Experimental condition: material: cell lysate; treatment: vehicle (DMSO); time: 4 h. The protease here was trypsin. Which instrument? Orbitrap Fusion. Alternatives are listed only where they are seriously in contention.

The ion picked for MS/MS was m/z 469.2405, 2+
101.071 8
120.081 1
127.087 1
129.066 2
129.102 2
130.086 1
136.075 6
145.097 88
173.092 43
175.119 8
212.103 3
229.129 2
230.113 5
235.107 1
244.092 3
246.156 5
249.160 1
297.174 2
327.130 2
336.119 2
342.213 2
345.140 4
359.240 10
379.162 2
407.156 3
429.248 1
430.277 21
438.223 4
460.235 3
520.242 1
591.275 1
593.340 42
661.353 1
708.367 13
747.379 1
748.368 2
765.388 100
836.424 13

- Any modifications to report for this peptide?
  No modification to report.

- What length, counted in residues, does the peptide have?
  Residues: 9.

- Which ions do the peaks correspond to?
  y1	175.119
y2	246.156
y3	359.240
y4	430.277
y5	593.340
y5++	297.174
y6	708.367
y7	765.388
y8	836.424
b2	173.092
b3	230.113
b4	345.140
y2-NH3	229.129
y3-NH3	342.213
y7-H2O	747.379
y7-NH3	748.368
b3-H2O	212.103
b4-H2O	327.130
a2	145.097
parent-H2O++	460.235
internal-AG-CO	101.071
internal-AG	129.066
internal-YA	235.107
internal-AGD	244.092
internal-GDY	336.119
internal-AGDY	407.156
Y immonium	136.075

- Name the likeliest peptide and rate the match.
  {"TAGDYALAR": 0.99}

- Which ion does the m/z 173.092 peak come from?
  m/z 173.092 = b2; the first 2 residues (TA), charge 1+.

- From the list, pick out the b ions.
  b2, b3 and b4.

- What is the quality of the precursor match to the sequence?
  Theoretical m/z 469.2405; mass error -0.1 ppm.